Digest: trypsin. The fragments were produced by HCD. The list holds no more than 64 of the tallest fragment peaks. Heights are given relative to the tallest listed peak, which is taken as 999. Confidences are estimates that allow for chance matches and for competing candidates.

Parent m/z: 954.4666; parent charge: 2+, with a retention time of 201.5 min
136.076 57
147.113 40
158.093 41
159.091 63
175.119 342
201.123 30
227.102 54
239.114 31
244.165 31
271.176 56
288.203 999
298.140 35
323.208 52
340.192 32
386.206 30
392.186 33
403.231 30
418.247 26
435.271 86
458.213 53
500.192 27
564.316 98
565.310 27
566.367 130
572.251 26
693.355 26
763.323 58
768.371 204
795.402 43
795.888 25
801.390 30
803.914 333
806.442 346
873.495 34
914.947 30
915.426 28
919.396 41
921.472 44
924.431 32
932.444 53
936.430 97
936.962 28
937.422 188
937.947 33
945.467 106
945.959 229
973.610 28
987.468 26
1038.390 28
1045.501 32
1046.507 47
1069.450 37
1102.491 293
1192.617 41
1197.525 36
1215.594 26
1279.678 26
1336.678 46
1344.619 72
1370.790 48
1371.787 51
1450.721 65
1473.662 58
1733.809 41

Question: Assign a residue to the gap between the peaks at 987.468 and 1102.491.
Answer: For a gap of 115.023, the match is aspartate (D), with residue mass 115.027.

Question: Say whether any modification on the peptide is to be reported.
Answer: None.

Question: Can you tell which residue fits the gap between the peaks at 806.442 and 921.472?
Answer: A difference of 115.030 is observed; it matches aspartate (D), residue mass 115.027.

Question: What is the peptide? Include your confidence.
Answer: WDRNGSGTLDLEEFLR, 99%

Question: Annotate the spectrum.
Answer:
288.20	y2
806.44	y6
175.12	y1
803.91	y14^2
1102.49	b10
945.96	p-NH3^2
945.47	p-H2O^2
564.32	y4
435.27	y3
1344.62	b12
1450.72	y13
159.09	imm W
1473.66	b13
271.18	y2-NH3
458.21	b3
1336.68	y12
921.47	y7
795.40	y14-NH3^2
158.09	y1-NH3
1192.62	y10
1733.81	b15
572.25	b4
418.25	y3-NH3
693.36	y5
987.47	b9